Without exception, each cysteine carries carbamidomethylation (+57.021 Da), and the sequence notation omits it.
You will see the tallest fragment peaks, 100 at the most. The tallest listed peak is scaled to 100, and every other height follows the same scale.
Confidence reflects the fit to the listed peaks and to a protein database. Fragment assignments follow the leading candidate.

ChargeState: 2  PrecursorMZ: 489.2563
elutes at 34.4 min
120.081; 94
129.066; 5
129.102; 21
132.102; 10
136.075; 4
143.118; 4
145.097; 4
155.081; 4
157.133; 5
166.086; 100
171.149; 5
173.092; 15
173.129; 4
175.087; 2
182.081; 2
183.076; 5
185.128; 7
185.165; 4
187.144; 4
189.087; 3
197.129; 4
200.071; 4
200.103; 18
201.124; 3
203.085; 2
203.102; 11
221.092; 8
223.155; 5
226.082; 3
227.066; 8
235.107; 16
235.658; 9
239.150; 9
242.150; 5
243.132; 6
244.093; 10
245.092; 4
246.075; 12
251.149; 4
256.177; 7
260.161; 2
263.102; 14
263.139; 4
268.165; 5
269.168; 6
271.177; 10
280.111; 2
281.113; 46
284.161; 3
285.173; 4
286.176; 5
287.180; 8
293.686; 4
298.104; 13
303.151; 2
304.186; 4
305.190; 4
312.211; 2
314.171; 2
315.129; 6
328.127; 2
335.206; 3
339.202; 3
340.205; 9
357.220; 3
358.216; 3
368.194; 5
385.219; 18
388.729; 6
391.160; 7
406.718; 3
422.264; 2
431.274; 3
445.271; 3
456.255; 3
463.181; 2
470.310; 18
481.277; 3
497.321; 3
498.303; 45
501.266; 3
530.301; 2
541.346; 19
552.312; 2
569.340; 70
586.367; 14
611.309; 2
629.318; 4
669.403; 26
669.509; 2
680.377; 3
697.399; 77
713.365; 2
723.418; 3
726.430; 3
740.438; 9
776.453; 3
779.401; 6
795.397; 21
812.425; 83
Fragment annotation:
ion	m/z
y1 +F	166.086
y2 +D	281.113
b2 +VR	256.177
b3 +E	385.219
b4 +I	498.303
b5 +A	569.340
b5^2+	285.173
b6 +Q	697.399
b7 +D	812.425
b7^2+	406.718
y2-H2O	263.102
y3-H2O	391.160
y4-NH3	463.181
b2-NH3	239.150
b3-NH3	368.194
b4-NH3	481.277
b5-NH3	552.312
b6-NH3	680.377
b7-NH3	795.397
a3	357.220
a4	470.310
a5	541.346
a6	669.403
IA-CO internal	157.133
IA internal	185.128
AQ internal	200.103
EI internal	243.132
QD internal	244.093
EIA internal	314.171
AQD internal	315.129
imm(F)	120.081
Assignment: VREIAQDF (almost certain)
Modified residues: none
Elemental formula: C43H68N12O14
Theoretical neutral mass: 976.4978 Da
Precursor mass error: +0.3 ppm
Share of listed intensity explained: 67%
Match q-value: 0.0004
Order taken from the database: V1-R2

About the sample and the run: This one is from Homo sapiens. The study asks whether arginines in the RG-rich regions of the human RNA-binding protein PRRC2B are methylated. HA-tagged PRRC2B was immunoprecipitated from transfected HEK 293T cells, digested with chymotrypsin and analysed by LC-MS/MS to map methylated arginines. Recorded for this sample: strain: HEK 293T; extract: chymotrypsin digest. Digestion enzyme: chymotrypsin. Data were collected with HCD fragmentation on Q Exactive.